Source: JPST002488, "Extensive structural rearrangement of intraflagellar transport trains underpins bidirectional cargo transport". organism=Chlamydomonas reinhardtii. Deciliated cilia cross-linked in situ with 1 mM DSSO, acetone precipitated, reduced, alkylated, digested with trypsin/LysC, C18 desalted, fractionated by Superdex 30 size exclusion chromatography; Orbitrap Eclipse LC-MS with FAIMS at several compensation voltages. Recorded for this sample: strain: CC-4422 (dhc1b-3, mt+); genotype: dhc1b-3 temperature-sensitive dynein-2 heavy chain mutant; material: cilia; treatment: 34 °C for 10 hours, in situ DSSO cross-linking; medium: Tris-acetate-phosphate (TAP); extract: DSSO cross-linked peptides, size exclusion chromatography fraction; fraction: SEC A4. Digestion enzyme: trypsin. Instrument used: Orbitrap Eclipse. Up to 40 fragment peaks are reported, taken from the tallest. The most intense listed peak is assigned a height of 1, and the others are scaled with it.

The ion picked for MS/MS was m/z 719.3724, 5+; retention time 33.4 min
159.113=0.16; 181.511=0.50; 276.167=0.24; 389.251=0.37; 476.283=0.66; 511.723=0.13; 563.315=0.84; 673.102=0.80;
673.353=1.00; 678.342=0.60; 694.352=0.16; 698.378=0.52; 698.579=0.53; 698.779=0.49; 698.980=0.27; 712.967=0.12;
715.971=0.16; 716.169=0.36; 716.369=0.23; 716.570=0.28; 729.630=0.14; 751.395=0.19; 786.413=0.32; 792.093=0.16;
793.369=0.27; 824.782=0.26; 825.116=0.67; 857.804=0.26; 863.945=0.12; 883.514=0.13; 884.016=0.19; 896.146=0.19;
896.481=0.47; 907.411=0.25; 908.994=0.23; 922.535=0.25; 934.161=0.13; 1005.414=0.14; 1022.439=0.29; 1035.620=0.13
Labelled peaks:
y2: 276.167
y3: 389.251
y4: 476.283
y9^2+: 511.723
y5: 563.315
y6: 678.342
p-NH3^5+: 715.971
p-NH3^5+ 13C: 716.169
p-NH3^5+ 13C2: 716.369
p-NH3^5+ 13C3: 716.570
y7: 793.369
b23^3+: 824.782
b23^3+ 13C: 825.116
b24^3+: 857.804
b17^2+: 883.514
b17^2+ 13C: 884.016
b25^3+: 896.146
b25^3+ 13C: 896.481
y8: 907.411
b10: 922.535
b26^3+: 934.161
y9-NH3: 1005.414
y9: 1022.439
b11: 1035.620
Shortlist:
  AAVGLKPDGLIFVKENIC[+57.0215]KDGFVVDNDDSSLTR, probability 0.90
Molecular formula: C157H254N42O52S
Cleavages seen: 12 of 32
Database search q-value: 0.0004